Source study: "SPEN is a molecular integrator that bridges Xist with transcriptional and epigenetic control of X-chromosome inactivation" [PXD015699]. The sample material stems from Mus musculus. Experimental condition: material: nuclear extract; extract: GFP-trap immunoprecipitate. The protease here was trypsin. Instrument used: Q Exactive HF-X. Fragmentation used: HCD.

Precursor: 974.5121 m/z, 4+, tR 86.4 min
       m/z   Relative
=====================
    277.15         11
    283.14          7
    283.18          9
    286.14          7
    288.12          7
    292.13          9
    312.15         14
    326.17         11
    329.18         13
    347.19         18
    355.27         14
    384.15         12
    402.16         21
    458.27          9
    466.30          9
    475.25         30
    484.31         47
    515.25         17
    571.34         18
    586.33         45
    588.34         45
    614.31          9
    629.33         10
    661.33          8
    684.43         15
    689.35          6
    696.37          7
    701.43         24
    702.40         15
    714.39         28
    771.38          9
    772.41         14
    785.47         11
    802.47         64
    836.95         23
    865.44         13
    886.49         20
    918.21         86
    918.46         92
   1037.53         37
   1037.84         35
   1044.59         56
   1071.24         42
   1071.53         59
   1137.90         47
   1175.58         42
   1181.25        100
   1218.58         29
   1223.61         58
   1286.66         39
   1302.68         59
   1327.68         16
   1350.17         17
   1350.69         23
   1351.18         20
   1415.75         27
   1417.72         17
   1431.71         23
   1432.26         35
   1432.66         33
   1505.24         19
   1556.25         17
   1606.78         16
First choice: ILKESLTTFYQEQIQERDEKIEELETLLQEAK
Chance of being right: 0.99
Modified residues: none | Calculated monoisotopic mass: 3894.0150 Da | Precursor mass error: +1.1 ppm | Cleavages seen: 18 of 31 | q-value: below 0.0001 | Taxon: Mus musculus | Order taken from the database: Q11-D18, E19-K20, L24-E25, E30-K32
Peak identities: {"int. YQ": 292.13, "y3-H2O+": 329.18, "y3+": 347.19, "b3+": 355.27, "b4-H2O+": 466.30, "y4+": 475.25, "b4+": 484.31, "b5+": 571.34, "y5+": 588.34, "b6+": 684.43, "y6+": 701.43, "b7+": 785.47, "y7+": 802.47, "y14++": 836.95, "y25+++": 1037.53, "y9+": 1044.59, "y28+++": 1137.90, "y30+++": 1223.61, "y11+": 1302.68, "y22++": 1350.17, "y12+": 1415.75, "b23-NH3++": 1417.72, "y23++": 1431.71, "y24++": 1505.24}